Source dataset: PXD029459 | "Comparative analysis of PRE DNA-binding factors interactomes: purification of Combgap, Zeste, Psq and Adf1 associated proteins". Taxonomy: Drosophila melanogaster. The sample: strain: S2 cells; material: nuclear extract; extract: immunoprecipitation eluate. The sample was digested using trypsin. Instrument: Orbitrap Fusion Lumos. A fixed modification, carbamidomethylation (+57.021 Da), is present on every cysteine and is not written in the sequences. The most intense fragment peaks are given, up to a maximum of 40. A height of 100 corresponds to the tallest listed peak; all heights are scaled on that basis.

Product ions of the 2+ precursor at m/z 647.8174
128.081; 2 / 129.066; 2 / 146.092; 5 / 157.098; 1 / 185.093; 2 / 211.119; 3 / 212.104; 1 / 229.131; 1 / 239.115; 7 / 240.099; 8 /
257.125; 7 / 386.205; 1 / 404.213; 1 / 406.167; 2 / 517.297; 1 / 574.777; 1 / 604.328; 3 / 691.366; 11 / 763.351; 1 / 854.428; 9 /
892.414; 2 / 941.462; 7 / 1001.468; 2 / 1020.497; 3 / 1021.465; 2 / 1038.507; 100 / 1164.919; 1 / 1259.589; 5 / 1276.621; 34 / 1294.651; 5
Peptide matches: {"QQPSYSSLQEK": 0.99}
Molecular formula: C55H87N15O21
Monoisotopic mass: 1293.6201 Da
Error: +0.1 ppm
Bonds covered: 7 of 10
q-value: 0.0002
From protein: LIM and SH3 domain protein Lasp (Lasp, Q8I7C3)
Neutral mass: 1293.620 Da
Interpreted peaks: 404.213 is y3, 517.297 is y4, 604.328 is y5, 691.366 is y6, 854.428 is y7, 941.462 is y8, 1038.507 is y9, 257.125 is b2, 386.205 is y3-H2O, 1020.497 is y9-H2O, 1021.465 is y9-NH3, 574.777 is y10-H2O++, 239.115 is b2-H2O, 240.099 is b2-NH3, 1001.468 is b9-H2O, 229.131 is a2, 157.098 is int PS-CO, 185.093 is int PS